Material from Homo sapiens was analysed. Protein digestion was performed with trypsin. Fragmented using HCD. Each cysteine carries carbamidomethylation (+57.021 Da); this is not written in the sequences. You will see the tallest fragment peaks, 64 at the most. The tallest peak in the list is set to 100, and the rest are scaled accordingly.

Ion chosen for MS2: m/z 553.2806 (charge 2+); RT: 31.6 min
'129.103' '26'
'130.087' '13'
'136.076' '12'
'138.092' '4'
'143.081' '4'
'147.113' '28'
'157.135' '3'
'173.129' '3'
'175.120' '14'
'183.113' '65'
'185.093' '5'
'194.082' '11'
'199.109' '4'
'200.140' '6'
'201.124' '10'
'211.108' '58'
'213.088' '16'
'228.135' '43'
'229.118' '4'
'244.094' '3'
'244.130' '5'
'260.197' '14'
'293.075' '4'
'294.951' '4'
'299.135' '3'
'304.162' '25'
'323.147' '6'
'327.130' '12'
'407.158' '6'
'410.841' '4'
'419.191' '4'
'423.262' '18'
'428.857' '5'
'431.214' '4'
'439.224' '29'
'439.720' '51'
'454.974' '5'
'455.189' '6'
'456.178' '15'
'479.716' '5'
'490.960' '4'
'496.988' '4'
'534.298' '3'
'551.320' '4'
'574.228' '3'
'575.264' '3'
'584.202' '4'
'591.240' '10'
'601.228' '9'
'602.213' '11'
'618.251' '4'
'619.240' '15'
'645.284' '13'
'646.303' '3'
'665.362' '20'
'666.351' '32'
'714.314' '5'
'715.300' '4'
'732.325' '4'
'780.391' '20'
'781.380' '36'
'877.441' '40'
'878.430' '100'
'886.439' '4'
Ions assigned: {"y1-H2O": 129.103, "y1-NH3": 130.087, "Y immonium": 136.076, "y1": 147.113, "internal-PD-CO": 185.093, "a2": 200.140, "b2-NH3": 211.108, "internal-PD": 213.088, "b2": 228.135, "internal-N[Deamidated]Q": 244.094, "y2": 260.197, "internal-NPD": 327.130, "internal-N[Deamidated]QY": 407.158, "y3": 423.262, "y7 2+": 439.720, "internal-PDN[Deamidated]Q": 456.178, "y4-NH3": 534.298, "y4": 551.320, "internal-PDN[Deamidated]QY": 619.240, "y5": 666.351, "internal-PDN[Deamidated]QYL": 732.325, "y6": 781.380, "y7": 878.430}
Best candidate: LNPDN[Deamidated]QYLK - strong, 95%
Modifications: deamidation on N5
Intensity explained: 57%
Source protein: Interferon-induced protein with tetratricopeptide repeats 2 (IFIT2, P09913)
Neutral mass: 1104.547 Da
Residues the ladder does not order: L1-N2